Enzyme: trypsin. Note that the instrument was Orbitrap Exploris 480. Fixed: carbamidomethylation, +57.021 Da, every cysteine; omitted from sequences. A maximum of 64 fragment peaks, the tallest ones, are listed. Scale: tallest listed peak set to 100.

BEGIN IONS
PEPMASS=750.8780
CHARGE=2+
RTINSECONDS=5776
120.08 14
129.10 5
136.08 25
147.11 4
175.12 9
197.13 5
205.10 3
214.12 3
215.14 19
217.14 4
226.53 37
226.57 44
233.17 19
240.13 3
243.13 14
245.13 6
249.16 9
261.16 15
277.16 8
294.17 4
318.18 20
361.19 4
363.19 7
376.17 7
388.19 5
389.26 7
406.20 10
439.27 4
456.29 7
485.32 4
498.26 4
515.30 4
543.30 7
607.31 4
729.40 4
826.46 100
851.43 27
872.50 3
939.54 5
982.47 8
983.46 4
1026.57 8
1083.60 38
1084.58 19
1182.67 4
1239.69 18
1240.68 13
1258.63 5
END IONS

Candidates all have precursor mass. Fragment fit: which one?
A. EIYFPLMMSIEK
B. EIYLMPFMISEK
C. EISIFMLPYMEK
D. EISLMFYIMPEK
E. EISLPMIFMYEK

Option B, EIYLMPFMISEK. Matched b and y ions per candidate: 6 for A, 8 for B, 3 for C, 3 for D and 3 for E.

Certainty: near certain
Interpreted peaks: immonium F = 120.08; y1-H2O = 129.10; immonium Y = 136.08; y1 = 147.11; a2 = 215.14; b2 = 243.13; y3 = 363.19; int(MPF) = 376.17; b3-H2O = 388.19; b3 = 406.20; y5 = 607.31; y7 = 851.43; y8 = 982.47; y10 = 1258.63
Probably mixed in: LFGVGSIPWSPLAR (2+, m/z 750.42): y1 = 175.12; b2 = 261.16; b3 = 318.18; y4 = 456.29; y6 = 729.40; y7 = 826.46; y8 = 939.54; y9 = 1026.57; y10 = 1083.60